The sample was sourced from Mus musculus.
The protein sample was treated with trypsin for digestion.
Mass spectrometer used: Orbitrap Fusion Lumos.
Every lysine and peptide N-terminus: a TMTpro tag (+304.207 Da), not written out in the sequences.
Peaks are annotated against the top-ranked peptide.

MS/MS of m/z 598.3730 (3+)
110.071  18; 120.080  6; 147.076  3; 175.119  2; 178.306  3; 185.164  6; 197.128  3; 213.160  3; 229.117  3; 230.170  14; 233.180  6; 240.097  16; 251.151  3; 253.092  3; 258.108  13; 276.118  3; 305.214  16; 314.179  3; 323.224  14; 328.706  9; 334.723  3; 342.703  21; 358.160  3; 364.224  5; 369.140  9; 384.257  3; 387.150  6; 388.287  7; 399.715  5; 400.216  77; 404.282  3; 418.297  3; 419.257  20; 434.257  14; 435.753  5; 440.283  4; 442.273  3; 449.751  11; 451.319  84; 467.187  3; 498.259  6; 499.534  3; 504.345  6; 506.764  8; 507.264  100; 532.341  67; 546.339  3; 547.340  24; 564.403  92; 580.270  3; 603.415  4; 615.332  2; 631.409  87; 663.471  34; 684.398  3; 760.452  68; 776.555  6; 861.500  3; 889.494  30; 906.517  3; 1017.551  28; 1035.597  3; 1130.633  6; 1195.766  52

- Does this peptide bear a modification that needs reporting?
  None.

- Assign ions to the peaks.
  - 451.319: y1
- 564.403: y2
- 663.471: y3
- 776.555: y4
- 419.257: b1
- 532.341: b2
- 631.409: b3
- 760.452: b4
- 889.494: b5
- 1017.551: b6
- 1130.633: b7
- 504.345: a2
- 603.415: a3
- 861.500: a5
- 185.164: internal IV-CO
- 213.160: internal IV
- 229.117: internal VE
- 240.097: internal EQ-H2O
- 258.108: internal EQ
- 358.160: internal VEE
- 369.140: internal EEQ-H2O
- 387.150: internal EEQ
- 305.214: tag ion

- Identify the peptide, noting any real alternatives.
  NIVEEQLVLK
Chance of being right: 99%

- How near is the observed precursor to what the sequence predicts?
  From the calculated m/z, 598.3725, an error of +0.9 ppm follows.